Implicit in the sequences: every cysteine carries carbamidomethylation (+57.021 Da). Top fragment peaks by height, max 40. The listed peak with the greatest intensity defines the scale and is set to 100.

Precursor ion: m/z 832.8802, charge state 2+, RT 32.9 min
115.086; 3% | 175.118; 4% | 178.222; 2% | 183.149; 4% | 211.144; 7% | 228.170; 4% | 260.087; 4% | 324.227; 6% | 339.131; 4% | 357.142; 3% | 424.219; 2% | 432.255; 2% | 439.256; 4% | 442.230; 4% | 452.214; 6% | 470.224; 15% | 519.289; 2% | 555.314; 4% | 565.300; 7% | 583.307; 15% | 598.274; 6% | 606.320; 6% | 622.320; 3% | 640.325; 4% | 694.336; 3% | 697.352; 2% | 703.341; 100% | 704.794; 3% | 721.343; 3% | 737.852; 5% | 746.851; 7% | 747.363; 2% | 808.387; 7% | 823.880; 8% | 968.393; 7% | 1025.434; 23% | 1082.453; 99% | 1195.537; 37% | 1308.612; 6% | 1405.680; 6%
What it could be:
1. DGSPLLGGCSDSSGSLR | 99%
Modifications: only the fixed ones; Formula: C65H109N21O28S; Calculated monoisotopic mass: 1663.7472 Da; Error: -0.8 ppm; Explained intensity: 95%
Assignments:
y1: 175.118
y4: 432.255
y5: 519.289
y6: 606.320
y7: 721.343
y8: 808.387
y9: 968.393
y10: 1025.434
y11: 1082.453
y12: 1195.537
y12++: 598.274
y13: 1308.612
y14: 1405.680
y14++: 703.341
y15++: 746.851
b3: 260.087
b4: 357.142
b5: 470.224
b6: 583.307
b7: 640.325
b8: 697.352
y14-H2O++: 694.336
y15-H2O++: 737.852
b4-H2O: 339.131
b5-H2O: 452.214
b6-H2O: 565.300
b7-H2O: 622.320
a5: 442.230
a6: 555.314
p-H2O++: 823.880
internal-PL-CO: 183.149
internal-PL: 211.144
internal-PLL: 324.227

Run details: Experimental condition: run type: standard. Tandem mass spectra were obtained by HCD. Material: synthetic peptides.